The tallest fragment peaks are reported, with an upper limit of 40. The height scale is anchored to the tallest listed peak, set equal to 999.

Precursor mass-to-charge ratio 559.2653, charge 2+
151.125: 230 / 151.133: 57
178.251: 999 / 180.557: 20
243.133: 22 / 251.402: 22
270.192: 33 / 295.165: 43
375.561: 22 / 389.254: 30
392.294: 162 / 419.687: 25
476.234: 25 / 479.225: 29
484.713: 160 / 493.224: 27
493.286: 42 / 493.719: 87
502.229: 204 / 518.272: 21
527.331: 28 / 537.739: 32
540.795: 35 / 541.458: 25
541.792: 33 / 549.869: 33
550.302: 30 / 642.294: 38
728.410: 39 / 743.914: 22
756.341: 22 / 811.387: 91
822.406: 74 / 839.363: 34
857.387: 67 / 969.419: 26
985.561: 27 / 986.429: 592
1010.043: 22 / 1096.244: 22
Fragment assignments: 476.234 y4; 642.294 b5; 756.341 b6; 857.387 b7; 986.429 b8; 243.133 y2-18
Candidate sequences: {"FLSFM[Oxidation]NTEL": "99%"}
Elemental formula: C51H76N10O16S; Calculated monoisotopic mass: 1116.5161 Da; Explained intensity: 22%; Bond coverage: 4 of 8; Source protein: Protein S100-A11 (S100A11, P31949); Location: 39-47; Protein's organism: Homo sapiens; Measured neutral mass: 1116.516 Da; Order not fixed by the main ion series: F1-M5

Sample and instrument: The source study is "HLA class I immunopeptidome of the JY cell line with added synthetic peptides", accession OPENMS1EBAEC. Organism(s): Homo sapiens. Experimental condition: strain: JY cell line. No protease digestion was performed before the peptides were measured. MS/MS fragmentation: CID.